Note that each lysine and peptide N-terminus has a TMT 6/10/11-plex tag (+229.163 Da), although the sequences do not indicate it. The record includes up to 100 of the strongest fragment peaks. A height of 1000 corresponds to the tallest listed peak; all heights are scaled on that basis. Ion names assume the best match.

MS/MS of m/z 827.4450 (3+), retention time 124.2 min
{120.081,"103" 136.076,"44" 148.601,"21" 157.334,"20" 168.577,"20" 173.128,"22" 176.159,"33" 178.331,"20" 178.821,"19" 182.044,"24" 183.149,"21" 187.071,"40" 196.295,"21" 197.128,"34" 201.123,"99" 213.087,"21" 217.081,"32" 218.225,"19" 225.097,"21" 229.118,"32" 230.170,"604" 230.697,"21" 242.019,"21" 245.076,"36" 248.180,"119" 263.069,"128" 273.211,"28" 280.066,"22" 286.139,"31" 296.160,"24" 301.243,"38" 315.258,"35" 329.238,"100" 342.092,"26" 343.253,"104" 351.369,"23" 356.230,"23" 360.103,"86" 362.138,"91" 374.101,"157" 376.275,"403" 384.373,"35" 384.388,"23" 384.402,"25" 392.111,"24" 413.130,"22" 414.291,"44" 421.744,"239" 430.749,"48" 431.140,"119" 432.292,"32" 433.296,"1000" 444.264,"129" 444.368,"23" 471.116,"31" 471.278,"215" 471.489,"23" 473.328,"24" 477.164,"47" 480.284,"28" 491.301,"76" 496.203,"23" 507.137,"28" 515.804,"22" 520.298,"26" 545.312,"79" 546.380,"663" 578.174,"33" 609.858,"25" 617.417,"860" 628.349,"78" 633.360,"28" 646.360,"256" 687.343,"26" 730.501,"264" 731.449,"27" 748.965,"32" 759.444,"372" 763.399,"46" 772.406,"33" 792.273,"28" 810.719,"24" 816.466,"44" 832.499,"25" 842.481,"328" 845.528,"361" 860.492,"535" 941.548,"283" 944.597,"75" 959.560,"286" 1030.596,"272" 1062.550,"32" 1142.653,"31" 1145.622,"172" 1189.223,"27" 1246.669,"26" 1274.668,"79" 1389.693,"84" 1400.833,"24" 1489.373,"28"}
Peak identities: y1 (376.28), y2 (433.30), y3 (546.38), y4 (617.42), y5 (730.50), y6 (845.53), y7 (944.60), b1 (329.24), b2 (444.26), b3 (545.31), b4 (646.36), b5 (759.44), b6 (860.49), b7 (959.56), b8 (1030.60), b9 (1145.62), b10 (1274.67), b11 (1389.69), y9-64 (1142.65), b4-18 (628.35), b6-18 (842.48), b7-18 (941.55), a1 (301.24), a5 (731.45), a6 (832.50), a10 (1246.67), internal TV-28 (173.13), internal AD (187.07), internal TV (201.12), internal DT (217.08), internal DI (229.12), internal DE (245.08), internal DM(ox) (263.07), internal VAD (286.14), internal DED-18 (342.09), internal DED (360.10), internal DM(ox)V (362.14), internal EDM(ox)-18 (374.10), internal EDM(ox) (392.11), internal ADED (431.14), internal DM(ox)VD (477.16), internal DEDM(ox) (507.14), tag ion (230.17)
Interpretation: VDTTLTVADEDM(ox)VDIALGK
Estimated confidence: 99%
Modified residues: oxidation on M12; Elemental formula: C101[13C]8H184N22[15N]2O38S; Calculated monoisotopic mass: 2479.3133 Da; Precursor mass error: -0.1 ppm; Share of listed intensity explained: 79%; Bond coverage: 18 of 18; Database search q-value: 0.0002; Source protein: GEO07753p1 (Dmel\CG11151, Q9VY92); Location: 63-81

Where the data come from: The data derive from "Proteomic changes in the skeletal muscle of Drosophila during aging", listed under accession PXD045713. Taxon: Drosophila melanogaster. Conditions of this sample: run type: fraction series; strain: w1118; material: thorax (skeletal muscle), male; mixed conditions: age 1 week and 8 weeks; fraction: 10. Enzyme used for proteolysis: trypsin. MS2 spectra: HCD, acquired on Orbitrap Fusion.